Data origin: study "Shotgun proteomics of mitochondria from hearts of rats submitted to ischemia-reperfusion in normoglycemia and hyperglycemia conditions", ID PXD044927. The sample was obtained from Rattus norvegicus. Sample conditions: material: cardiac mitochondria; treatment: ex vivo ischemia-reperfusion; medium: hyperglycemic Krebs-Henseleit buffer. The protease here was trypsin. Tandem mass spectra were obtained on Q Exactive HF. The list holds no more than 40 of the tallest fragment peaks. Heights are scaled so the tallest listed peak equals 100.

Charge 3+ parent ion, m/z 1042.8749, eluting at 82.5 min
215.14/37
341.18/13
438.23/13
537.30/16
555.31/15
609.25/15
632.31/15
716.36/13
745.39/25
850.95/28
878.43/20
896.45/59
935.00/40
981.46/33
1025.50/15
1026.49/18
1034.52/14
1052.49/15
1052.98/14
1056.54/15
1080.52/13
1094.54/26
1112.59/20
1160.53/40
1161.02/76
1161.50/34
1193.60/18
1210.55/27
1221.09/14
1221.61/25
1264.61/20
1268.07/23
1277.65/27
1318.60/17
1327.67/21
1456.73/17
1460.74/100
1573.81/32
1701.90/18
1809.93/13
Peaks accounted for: 632.31: y5+, 745.39: y6+, 1193.60: y10+, 1264.61: y11+, 1460.74: y13+, 1573.81: y14+, 1809.93: y16+, 1221.09: y23++, 1277.65: y24++, 1456.73: y28++, 215.14: b2+, 555.31: b6-H2O+
Top hit: TLTGTVIDSGDGVTHVIPVAEGYVIGSC[Nethylmaleimide]IK
How sure: strong
Elemental formula: C138H224N34O46S; Error: +2.4 ppm; Share of listed intensity explained: 33%; Cleavages seen: 10 of 29; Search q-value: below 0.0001; From protein: Actin-related protein 3 (Actr3, Q4V7C7); Observed mass: 3125.603 Da; Order not fixed by the main ion series: T1-L2, T3-V6, D8-T14, H15-V16, P18-V19, E21-V24, G26-K30